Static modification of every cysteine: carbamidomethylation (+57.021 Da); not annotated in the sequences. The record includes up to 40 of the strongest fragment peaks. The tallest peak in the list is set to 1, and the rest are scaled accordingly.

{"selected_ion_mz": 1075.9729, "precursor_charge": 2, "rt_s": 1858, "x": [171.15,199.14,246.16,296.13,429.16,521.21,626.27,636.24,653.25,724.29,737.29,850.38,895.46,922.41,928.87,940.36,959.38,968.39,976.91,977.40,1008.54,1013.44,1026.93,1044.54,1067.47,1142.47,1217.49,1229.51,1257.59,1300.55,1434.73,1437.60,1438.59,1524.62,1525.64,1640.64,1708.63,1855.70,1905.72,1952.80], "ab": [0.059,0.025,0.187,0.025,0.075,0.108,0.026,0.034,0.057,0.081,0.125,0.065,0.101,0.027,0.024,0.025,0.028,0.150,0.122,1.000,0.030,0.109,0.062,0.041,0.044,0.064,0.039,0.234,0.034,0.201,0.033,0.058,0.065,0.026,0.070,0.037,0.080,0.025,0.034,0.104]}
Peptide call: VVPSEDSHASEYITDCDAR (prob. 0.99)
Chemical formula: C88H135N25O36S; Monoisotopic mass: 2149.9222 Da; Protein: Probable Xaa-Pro aminopeptidase P (SMACR_08089, A0A8S8ZKU6); Position in protein: 96-114; Order not fixed by the main ion series: P3-D6, C16-D17, A18-R19
Peak labels:
y10: 1229.51
y11: 1300.55
y2: 246.16
y17-17(2+): 968.39
y6: 737.29
y17(2+): 976.91
y8: 1013.44
y4: 521.21
y17: 1952.80
internal PSED: 429.16
y7: 850.38
y9: 1142.47
a2: 171.15
y12: 1437.60
internal PSEDSH: 653.25
precursor-17(2+): 1067.47
y5: 636.24
b9: 922.41
y13: 1524.62
b2: 199.14

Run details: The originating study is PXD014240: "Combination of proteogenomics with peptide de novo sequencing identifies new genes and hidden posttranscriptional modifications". The sample under study is from Sordaria macrospora. Experimental condition: strain: R19027 (wild type); genotype: wild type; genome: PRJNA391581; material: mycelium; time: 7 days; medium: BMM liquid medium; method: trypsin digestion, pH 8. The peptides result from digestion with trypsin.